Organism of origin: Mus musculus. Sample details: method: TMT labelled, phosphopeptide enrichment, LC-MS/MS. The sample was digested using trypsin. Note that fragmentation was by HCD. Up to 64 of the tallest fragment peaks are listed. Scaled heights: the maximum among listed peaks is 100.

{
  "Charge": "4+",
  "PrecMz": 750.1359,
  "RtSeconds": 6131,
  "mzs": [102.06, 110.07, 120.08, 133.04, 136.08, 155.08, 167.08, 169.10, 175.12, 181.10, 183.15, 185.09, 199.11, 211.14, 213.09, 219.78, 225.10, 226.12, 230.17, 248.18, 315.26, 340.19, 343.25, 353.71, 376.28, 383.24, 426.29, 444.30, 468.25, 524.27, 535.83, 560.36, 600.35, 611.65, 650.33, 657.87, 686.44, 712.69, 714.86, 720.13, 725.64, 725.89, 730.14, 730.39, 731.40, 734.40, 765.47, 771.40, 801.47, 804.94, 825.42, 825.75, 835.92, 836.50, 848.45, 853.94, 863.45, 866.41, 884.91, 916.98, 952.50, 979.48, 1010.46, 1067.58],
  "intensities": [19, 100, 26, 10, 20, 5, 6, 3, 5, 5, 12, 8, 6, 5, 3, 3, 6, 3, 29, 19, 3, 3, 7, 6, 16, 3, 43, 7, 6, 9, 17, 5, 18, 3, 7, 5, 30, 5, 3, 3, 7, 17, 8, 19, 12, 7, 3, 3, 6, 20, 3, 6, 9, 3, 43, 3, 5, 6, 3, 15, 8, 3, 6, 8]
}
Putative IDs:
1) (+229.16)-LT(+79.97)PLEAC(+57.02)AHSFFDELRDPNVK(+229.16) [99%]
Mods: a TMT 6/10/11-plex tag on the N-terminus, phosphorylation on T2, carbamidomethylation on C7 and a TMT 6/10/11-plex tag on K21
Calculated monoisotopic mass: 2996.4873 Da
Matched intensity: 75%
Bonds covered: 15 of 20
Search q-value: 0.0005
Precursor neutral mass: 2996.514 Da
Labelled peaks:
mz,ion
102.06,imm. E
110.07,imm. H
120.08,imm. F
133.04,imm. C(cam)
183.15,internal-PL-CO
185.09,internal-DP-CO
211.14,internal-PL
213.09,internal-DP
225.10,internal-HS
230.17,whole tag
315.26,a1+
340.19,internal-PLE
343.25,b1+
376.28,y1+
426.29,b2-H3PO4+
524.27,b2+
535.83,y7++
600.35,y8++
611.65,y13+++
657.87,y9++
686.44,y4+
725.64,prec-H3PO4++++
725.89,prec-H3PO4++++ M+1
731.40,y10++
734.40,b4+
765.47,b5-H3PO4+
801.47,y5+
804.94,y11++
825.42,y19+++
825.75,y19+++ M+1
836.50,b6-H3PO4+
848.45,y12++
863.45,b5+
916.98,y13++
952.50,y14++
1067.58,b8-H3PO4+